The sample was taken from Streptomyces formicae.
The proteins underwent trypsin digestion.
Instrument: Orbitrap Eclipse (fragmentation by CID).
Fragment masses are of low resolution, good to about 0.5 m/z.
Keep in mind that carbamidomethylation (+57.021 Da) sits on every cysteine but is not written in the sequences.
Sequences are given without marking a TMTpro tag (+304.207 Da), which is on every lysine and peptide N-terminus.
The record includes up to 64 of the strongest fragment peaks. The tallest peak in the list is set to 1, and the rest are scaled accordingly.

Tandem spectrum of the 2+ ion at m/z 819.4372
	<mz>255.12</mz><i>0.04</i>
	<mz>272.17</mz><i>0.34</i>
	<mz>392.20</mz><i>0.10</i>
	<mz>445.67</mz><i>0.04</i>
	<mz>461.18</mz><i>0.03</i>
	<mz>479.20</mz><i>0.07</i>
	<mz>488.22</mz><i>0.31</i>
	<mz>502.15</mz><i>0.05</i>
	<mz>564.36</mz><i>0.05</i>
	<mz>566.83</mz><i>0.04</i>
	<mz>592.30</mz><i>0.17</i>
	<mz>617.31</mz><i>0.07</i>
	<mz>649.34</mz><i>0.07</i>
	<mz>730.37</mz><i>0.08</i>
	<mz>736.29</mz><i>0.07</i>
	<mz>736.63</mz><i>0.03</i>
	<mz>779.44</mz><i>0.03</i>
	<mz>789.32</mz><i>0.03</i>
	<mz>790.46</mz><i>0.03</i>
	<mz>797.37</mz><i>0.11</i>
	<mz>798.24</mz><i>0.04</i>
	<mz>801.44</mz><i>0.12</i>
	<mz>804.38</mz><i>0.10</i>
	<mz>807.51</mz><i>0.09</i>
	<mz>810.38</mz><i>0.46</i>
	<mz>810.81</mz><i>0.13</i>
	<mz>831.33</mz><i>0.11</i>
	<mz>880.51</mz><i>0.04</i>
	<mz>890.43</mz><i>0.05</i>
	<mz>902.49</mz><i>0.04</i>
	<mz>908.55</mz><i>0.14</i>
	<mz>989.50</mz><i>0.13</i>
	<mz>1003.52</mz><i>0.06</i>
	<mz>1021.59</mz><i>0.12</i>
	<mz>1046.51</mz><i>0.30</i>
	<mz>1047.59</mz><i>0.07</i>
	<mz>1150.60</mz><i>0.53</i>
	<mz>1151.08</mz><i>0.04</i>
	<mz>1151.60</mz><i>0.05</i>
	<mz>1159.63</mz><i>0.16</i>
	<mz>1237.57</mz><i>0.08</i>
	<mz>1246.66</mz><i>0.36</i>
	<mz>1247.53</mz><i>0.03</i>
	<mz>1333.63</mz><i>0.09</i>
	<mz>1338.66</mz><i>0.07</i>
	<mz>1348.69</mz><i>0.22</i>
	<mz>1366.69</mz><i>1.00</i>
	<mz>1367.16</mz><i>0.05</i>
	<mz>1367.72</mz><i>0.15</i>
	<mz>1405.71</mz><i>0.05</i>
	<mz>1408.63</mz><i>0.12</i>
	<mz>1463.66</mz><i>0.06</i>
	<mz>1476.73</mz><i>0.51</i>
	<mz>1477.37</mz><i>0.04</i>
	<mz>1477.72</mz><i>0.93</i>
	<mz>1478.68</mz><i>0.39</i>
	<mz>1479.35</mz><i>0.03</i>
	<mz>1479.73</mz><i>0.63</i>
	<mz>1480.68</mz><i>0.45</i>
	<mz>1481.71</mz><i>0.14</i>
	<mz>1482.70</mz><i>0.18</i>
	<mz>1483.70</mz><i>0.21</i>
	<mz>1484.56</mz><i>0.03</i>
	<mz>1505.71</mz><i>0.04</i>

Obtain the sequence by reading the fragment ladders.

The precursor at m/z 819.4372 with charge 2+ has a neutral mass of 1636.860 Da.

The y series goes from the C-terminus, and its starting value is water plus a proton (19.018):
y2 272.17: +253.15 = a gap consistent with P + R
y4 488.22: +216.05 = a gap consistent with D + T, or E + S
y5 617.31: +129.09 = E
y6 730.37: +113.06 = L/I
y7 831.33: +100.96 = T
y8 902.49: +71.16 = A
y9 989.50: +87.01 = S
y10 1046.51: +57.01 = G
y11 1159.63: +113.12 = L/I
y12 1246.66: +87.03 = S
From the final y ion to the full peptide (MH+): 391.21 = S with the terminal +304.21

b ions read from the N-terminal end; the starting point is a proton (1.007):
b1 392.20: +391.19 = S with the terminal +304.21
b2 479.20: +87.00 = S
b3 592.30: +113.10 = L/I
b4 649.34: +57.04 = G
b5 736.29: +86.95 = S
b6 807.51: +71.22 = A
b7 908.55: +101.04 = T
b8 1021.59: +113.04 = L/I
b9 1150.60: +129.01 = E
b10 1237.57: +86.97 = S
b11 1366.69: +129.12 = E
b12 1463.66: +96.97 = P
Beyond the last b ion, up to the whole peptide (MH+, less water): 156.20 = R

Match = SSLGSATIESEPR, mass (calc.) = 1636.859 Da. These steps cannot tell L from I.

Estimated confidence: high, 99%
Explained peaks: 255.12 y(2)-NH3 | 272.17 y(2) | 392.20 b(1) | 461.18 b(2)-H2O | 479.20 b(2) | 488.22 y(4) | 564.36 a(3) | 592.30 b(3) | 617.31 y(5) | 649.34 b(4) | 730.37 y(6) | 736.29 b(5) | 779.44 a(6) | 789.32 b(6)-H2O | 807.51 b(6) | 810.38 p-H2O^2+ | 831.33 y(7) | 880.51 a(7) | 890.43 b(7)-H2O | 902.49 y(8) | 908.55 b(7) | 989.50 y(9) | 1003.52 b(8)-H2O | 1021.59 b(8) | 1046.51 y(10) | 1047.59 y(10) 13C | 1150.60 b(9) | 1159.63 y(11) | 1237.57 b(10) | 1246.66 y(12) | 1247.53 y(12) 13C | 1338.66 a(11) | 1348.69 b(11)-H2O | 1366.69 b(11) | 1463.66 b(12)